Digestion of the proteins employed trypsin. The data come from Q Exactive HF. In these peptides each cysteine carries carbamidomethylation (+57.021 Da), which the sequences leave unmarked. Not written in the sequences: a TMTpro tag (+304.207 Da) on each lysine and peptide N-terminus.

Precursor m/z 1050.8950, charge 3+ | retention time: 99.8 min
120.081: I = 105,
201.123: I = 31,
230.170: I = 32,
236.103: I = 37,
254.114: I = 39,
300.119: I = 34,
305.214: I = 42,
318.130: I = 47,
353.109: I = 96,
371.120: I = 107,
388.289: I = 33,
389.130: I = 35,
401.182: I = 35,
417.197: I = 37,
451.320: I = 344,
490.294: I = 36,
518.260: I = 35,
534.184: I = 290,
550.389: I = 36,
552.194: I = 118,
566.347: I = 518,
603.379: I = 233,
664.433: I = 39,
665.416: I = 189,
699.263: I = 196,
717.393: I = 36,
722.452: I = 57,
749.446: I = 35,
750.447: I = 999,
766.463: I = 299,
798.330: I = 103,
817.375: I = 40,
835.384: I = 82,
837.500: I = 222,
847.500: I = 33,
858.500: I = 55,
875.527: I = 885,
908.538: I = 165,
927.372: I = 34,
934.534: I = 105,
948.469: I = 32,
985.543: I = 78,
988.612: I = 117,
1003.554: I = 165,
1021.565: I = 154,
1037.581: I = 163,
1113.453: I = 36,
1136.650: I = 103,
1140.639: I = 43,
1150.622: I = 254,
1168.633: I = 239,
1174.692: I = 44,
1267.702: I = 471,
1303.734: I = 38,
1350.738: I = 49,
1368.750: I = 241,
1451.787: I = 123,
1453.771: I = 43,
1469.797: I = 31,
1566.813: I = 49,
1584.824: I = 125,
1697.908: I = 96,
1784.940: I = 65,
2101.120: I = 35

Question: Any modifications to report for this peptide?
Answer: Nope.

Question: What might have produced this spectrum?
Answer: GAGLFPSSFVTTDLSTEVEAATVDK [almost certain, 99%]

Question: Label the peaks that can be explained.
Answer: y1 (451.32), y2 (566.35), y3 (665.42), y4 (766.46), y5 (837.50), y6 (908.54), y7 (1037.58), y8 (1136.65), y11 (1453.77), b3 (490.29), b4 (603.38), b5 (750.45), b6 (847.50), b7 (934.53), b8 (1021.57), b9 (1168.63), b10 (1267.70), b11 (1368.75), b12 (1469.80), b13 (1584.82), b14 (1697.91), b15 (1784.94), b8-H2O (1003.55), b9-H2O (1150.62), b11-H2O (1350.74), b12-H2O (1451.79), b13-H2O (1566.81), a5 (722.45), a9 (1140.64), int(VT) (201.12), int(TTD-H2O) (300.12), int(TTD) (318.13), int(VTTD) (417.20), int(PSSFV) (518.26), imm F (120.08), cleaved tag (305.21)

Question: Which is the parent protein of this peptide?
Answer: Signal transducing adapter molecule 2 (Stam2, Q5XHY7), residues 247 to 271.